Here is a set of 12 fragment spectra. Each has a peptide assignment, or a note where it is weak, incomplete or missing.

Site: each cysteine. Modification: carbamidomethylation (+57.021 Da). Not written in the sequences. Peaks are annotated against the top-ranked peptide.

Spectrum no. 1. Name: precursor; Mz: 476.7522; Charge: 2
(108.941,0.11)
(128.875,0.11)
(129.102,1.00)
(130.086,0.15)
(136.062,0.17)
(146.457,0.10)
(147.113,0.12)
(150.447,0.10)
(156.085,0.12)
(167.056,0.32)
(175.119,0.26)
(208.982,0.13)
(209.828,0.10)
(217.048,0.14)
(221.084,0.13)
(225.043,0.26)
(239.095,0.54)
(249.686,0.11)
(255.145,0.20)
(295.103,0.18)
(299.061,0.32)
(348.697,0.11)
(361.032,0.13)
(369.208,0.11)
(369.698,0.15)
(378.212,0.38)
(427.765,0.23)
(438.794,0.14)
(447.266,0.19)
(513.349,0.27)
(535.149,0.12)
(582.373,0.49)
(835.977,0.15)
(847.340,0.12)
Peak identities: nothing assigned
Rank 1: unassigned

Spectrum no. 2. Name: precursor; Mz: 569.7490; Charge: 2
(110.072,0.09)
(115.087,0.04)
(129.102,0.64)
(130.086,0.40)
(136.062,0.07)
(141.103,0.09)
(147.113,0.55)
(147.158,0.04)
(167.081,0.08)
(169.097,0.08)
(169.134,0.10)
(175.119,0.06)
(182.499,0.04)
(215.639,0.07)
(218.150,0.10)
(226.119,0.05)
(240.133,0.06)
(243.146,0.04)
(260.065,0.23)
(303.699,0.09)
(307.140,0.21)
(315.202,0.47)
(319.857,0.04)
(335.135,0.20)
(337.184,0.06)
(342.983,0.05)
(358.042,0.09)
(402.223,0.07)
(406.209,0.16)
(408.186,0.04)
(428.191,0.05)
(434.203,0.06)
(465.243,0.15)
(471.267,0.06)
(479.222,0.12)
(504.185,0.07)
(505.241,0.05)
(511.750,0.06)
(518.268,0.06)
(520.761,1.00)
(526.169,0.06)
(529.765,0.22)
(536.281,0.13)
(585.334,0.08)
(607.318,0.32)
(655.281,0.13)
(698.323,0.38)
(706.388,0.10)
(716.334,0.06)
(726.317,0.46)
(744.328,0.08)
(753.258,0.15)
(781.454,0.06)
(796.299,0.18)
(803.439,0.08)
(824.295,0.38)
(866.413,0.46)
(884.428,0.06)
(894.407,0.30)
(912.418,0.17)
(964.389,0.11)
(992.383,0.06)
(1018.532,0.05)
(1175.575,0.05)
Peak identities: nothing assigned
Rank 1: no reliable match

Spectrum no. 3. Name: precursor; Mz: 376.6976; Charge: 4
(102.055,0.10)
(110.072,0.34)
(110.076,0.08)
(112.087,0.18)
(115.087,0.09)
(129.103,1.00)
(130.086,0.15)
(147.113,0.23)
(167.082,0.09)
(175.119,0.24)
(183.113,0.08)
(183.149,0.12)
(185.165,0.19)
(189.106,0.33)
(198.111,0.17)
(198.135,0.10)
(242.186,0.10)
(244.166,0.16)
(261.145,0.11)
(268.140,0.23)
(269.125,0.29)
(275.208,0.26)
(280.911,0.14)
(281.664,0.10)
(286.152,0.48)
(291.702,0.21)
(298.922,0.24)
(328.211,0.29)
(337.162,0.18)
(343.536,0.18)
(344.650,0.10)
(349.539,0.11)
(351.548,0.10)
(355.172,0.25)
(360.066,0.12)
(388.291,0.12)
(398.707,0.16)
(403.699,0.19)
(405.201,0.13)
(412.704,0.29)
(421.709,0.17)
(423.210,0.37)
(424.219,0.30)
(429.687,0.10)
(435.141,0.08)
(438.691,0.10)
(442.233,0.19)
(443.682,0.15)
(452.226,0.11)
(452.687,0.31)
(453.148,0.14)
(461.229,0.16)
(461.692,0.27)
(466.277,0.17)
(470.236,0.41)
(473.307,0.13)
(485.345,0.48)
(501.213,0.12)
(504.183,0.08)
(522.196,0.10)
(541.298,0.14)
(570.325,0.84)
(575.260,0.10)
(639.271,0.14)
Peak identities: y1 +K (147.113); y2 +K (275.208); y3 +I (388.291); y4 +P (485.345); y5²⁺ +P (291.702); b2 +ER (286.152); b3 +S[+79.9663] (453.148); b7²⁺ (461.692); y1-H2O (129.103); y1-NH3 (130.086); b2-H2O (268.140); b2-NH3 (269.125); b3-H3PO4 (355.172); b3-H2O (435.141); b4-H3PO4 (452.226); b5-H2O²⁺ (344.650); b7-H3PO4²⁺ (412.704); b7-H2O²⁺ (452.687); b8-H3PO4²⁺ (461.229); b8-H2O²⁺ (501.213); a1 (102.055); internal-PRSE (470.236); immonium R-NH3 (112.087)
Rank 1: ERS[+79.9663]PRSEPPIKK
Probability: 0.95
Also possible: ERSPRS[+79.9663]EPPIKK (prob. 0.05)
The fragments leave the site open.

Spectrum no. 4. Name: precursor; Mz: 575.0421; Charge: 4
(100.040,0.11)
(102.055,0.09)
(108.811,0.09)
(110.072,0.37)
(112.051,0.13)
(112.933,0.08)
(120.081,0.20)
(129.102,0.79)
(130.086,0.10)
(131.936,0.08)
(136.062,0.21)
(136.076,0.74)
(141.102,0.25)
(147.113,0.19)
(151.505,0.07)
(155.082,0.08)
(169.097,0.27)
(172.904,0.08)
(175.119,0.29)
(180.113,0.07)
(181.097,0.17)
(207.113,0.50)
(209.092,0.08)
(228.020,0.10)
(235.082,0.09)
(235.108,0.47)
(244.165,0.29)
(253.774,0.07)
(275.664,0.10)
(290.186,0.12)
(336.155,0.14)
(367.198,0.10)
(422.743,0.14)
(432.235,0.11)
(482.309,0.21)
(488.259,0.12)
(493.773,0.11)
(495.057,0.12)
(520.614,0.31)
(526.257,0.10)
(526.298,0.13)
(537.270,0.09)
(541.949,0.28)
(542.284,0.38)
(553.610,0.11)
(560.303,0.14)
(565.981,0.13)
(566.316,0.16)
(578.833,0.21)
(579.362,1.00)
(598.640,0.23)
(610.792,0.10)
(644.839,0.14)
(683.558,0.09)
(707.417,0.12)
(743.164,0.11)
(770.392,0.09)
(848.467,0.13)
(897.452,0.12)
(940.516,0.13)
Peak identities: nothing assigned
Rank 1: no confident match

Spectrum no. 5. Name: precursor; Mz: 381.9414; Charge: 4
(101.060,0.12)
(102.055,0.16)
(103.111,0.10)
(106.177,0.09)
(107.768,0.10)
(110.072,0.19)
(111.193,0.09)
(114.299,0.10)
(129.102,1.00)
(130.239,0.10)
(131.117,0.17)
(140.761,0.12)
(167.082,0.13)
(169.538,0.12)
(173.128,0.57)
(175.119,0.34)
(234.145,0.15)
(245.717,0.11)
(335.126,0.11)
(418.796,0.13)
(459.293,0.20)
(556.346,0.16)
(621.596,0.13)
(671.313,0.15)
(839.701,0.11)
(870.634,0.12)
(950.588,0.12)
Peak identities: nothing assigned
Rank 1: unidentified

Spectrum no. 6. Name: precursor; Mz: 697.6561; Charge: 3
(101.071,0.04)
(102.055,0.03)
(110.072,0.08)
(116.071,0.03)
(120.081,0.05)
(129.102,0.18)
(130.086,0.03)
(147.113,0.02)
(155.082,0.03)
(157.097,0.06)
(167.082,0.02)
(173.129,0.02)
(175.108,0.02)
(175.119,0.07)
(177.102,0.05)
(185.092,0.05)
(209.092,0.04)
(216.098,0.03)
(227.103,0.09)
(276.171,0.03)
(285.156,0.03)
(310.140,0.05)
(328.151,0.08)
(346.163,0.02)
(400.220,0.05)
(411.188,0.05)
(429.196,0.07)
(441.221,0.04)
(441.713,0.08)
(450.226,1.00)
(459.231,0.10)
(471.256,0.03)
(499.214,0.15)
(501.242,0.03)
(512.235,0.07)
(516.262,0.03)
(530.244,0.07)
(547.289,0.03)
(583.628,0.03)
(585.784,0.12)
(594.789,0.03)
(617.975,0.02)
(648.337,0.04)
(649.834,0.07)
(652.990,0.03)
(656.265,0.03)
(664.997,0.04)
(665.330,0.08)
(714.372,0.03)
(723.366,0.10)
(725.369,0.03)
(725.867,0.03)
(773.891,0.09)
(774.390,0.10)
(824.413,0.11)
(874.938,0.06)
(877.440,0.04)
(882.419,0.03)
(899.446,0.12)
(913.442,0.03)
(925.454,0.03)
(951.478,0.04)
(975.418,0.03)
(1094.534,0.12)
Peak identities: y1 +R (175.119); y8²⁺ (499.214); b3 +[+42.0106]-TTT (346.163); b10 (1094.534); y8-H3PO4 (899.446); y8-H3PO4²⁺ (450.226); y11-H3PO4²⁺ (585.784); y12-H3PO4²⁺ (649.834); y13-H3PO4²⁺ (723.366); y14-H3PO4²⁺ (773.891); y15-H3PO4²⁺ (824.413); y16-H3PO4²⁺ (874.938); y17-H3PO4²⁺ (925.454); b2-H2O (227.103); b3-H2O (328.151); b4-H2O (429.196); b5-H2O (530.244); a1 (116.071); precursor-H3PO4³⁺ (664.997); internal-GV-CO (129.102); internal-GV (157.097); internal-FK (276.171); internal-KGVD (400.220); immonium F (120.081); precursor-H3PO4³⁺ M+1 (665.330); y14-H3PO4²⁺ M+1 (774.390)
Rank 1: [+42.0106]-TTTTTFKGVDPNSRNSS[+79.9663]R
Probability: 0.35
Also possible: [+42.0106]-TTTTTFKGVDPNS[+79.9663]RNSSR (prob. 0.30); [+42.0106]-TTTTTFKGVDPNSRNS[+79.9663]SR (prob. 0.30)
The fragments leave the site open.

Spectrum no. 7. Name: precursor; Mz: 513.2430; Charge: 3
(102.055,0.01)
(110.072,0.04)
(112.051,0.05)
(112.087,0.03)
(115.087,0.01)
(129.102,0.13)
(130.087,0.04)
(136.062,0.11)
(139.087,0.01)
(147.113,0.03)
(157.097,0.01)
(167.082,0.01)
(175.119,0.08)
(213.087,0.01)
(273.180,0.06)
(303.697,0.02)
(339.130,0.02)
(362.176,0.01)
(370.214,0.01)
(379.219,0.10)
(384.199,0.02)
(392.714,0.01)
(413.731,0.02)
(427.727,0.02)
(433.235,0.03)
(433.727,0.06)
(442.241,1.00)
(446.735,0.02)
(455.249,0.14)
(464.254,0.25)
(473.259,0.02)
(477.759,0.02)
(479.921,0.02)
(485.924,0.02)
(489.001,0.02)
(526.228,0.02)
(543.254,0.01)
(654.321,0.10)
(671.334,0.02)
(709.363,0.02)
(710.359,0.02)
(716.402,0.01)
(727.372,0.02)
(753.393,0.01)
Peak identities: nothing assigned
Rank 1: not identified

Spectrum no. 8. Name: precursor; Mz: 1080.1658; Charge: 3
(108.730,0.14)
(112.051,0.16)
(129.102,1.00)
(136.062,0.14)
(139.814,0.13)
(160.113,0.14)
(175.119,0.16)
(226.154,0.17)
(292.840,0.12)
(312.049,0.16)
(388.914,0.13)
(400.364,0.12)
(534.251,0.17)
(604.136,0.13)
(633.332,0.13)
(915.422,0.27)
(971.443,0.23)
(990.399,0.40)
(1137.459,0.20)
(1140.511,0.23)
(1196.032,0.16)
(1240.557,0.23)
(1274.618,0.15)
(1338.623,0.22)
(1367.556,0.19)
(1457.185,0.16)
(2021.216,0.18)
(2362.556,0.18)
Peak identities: nothing assigned
Rank 1: unassigned

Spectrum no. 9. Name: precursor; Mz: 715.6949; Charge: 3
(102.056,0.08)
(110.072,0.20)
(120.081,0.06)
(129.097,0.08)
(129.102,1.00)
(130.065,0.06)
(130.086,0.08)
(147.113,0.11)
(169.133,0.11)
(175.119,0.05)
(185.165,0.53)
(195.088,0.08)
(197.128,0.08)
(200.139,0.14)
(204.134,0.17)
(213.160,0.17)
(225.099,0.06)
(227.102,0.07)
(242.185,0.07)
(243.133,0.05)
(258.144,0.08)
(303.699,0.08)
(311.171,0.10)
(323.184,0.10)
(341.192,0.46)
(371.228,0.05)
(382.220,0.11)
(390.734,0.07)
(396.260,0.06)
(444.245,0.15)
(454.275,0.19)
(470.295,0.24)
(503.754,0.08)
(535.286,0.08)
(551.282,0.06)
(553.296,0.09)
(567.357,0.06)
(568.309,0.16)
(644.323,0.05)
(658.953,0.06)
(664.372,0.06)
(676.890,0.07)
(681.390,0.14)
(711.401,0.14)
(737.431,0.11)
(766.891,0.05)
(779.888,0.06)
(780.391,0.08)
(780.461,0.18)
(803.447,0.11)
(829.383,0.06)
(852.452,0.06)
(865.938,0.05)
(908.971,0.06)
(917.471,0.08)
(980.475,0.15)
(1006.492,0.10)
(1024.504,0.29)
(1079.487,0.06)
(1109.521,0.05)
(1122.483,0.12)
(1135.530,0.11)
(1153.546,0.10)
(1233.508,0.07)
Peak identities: nothing assigned
Rank 1: no reliable match

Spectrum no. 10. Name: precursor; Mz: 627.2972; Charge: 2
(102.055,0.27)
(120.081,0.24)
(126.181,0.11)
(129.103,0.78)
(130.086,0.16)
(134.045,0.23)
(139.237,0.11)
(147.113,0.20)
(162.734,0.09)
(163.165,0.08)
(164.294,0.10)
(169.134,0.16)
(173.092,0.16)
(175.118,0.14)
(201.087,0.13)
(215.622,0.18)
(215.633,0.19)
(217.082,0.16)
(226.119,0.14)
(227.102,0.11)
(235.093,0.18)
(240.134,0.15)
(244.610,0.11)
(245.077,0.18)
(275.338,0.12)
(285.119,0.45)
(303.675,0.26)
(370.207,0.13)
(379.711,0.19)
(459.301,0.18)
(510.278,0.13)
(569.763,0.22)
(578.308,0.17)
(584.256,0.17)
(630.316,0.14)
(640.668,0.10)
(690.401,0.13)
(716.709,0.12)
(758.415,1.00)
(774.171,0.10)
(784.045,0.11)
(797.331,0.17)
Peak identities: nothing assigned
Rank 1: no confident match

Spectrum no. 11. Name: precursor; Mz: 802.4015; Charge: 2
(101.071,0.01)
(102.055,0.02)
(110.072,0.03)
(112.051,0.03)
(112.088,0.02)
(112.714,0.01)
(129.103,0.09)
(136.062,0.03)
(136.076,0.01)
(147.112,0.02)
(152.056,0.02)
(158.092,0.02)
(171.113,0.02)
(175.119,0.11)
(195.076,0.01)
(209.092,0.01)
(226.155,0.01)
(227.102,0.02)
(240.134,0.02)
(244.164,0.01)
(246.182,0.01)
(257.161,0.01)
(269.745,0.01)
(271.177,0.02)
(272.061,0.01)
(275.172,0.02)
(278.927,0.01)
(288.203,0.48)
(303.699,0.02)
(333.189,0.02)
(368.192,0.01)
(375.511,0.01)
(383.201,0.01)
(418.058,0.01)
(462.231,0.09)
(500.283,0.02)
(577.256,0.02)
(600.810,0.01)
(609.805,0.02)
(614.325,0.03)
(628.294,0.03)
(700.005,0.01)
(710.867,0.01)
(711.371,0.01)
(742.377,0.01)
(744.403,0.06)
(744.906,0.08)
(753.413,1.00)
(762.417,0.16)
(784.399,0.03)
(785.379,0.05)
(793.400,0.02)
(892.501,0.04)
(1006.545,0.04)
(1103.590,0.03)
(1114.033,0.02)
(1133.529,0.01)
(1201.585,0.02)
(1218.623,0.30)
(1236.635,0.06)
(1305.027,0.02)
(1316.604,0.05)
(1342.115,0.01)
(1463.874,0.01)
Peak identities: y1 +R (175.119); y2 +L (288.203); y4 +PD (500.283); y5 +N (614.325); b2 +LG (171.113); b11 (1201.585); b12 +D (1316.604); y1-NH3 (158.092); y2-NH3 (271.177); b3-H3PO4 (240.134); b4-H3PO4 (368.192); b9-H3PO4 (892.501); b10-H3PO4 (1006.545); b11-H3PO4 (1103.590); b12-H3PO4 (1218.623); precursor-H3PO4²⁺ (753.413); precursor-H2O²⁺ (793.400); immonium Q (101.071); immonium R-NH3 (112.088)
Rank 1: LGS[+79.9663]QPIRASNPDLR
Probability: 0.70
Also possible: LGSQPIRAS[+79.9663]NPDLR (prob. 0.30)
The fragments leave the site open.

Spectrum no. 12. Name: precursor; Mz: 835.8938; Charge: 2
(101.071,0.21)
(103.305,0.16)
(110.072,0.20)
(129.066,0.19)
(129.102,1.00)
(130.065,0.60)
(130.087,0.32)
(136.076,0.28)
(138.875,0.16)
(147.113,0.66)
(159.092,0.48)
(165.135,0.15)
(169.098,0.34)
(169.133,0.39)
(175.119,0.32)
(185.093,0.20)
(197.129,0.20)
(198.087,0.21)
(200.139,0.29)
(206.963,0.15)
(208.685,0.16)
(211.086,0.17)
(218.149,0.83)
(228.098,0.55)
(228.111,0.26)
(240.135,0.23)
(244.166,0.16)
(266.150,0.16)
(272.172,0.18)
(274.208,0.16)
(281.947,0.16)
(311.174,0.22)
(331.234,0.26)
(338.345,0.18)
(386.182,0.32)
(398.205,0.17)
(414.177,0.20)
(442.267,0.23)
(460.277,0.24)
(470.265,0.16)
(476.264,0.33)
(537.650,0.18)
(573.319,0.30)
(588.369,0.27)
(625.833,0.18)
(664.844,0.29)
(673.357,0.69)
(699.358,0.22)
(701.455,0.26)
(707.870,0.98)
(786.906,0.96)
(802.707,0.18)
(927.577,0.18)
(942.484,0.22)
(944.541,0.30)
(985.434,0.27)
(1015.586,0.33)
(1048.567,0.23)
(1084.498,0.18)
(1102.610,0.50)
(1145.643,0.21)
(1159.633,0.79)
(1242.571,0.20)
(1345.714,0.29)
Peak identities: nothing assigned
Rank 1: unknown

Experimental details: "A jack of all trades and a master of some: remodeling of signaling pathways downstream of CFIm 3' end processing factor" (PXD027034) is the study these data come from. Organism of origin: Homo sapiens. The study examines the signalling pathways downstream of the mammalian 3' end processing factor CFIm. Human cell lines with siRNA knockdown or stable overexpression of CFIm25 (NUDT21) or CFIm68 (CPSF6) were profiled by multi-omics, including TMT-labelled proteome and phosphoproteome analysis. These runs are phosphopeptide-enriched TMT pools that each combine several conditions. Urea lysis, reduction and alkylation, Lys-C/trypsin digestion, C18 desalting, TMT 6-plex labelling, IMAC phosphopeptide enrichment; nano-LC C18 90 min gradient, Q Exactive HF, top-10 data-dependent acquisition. The experiment used Q Exactive HF as its mass spectrometer.